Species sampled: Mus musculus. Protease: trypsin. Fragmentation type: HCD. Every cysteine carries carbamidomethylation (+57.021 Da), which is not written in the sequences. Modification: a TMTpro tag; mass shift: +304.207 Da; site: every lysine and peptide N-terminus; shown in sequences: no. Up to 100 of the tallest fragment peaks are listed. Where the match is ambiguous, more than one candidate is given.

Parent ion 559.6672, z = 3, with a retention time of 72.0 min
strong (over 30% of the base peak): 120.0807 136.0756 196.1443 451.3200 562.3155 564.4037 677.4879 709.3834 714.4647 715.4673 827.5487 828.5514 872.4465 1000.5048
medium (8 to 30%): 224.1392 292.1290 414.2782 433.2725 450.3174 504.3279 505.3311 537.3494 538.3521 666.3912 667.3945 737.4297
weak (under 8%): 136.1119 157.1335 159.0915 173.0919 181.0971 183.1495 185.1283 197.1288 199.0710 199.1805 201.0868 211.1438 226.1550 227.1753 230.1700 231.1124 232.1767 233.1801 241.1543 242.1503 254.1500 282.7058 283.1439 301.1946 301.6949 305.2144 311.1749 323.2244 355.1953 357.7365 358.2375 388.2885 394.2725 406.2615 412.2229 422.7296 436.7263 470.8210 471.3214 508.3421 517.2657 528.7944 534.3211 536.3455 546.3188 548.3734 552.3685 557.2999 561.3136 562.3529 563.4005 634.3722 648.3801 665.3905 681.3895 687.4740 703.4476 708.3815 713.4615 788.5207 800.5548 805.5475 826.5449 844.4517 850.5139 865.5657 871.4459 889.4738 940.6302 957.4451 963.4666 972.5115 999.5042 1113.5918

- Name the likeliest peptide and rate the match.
  QEFYQLLK
Probability correct: 0.99
Runners-up: n/a

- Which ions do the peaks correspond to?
  imm F = 120.0807, imm Y = 136.0756, internal LL-CO = 199.1805, internal LL = 227.1753, internal QL = 242.1503, y2++ = 282.7058, internal YQ = 292.1290, tag ion = 305.2144, b1 = 433.2725, y1 = 451.3200, a2 = 534.3211, b2 = 562.3155, y2 = 564.4037, y3 = 677.4879, a3 = 681.3895, b3 = 709.3834, y4-NH3 = 788.5207, y4 = 805.5475, a4 = 844.4517, b4 = 872.4465, a5 = 972.5115, b5 = 1000.5048, b6 = 1113.5918

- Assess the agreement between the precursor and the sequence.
  That is an error of +0.2 ppm, since the calculated m/z is 559.6671.

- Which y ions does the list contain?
  y1, y2, y3 and y4.

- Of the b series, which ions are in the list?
  b1, b2, b3, b4, b5 and b6.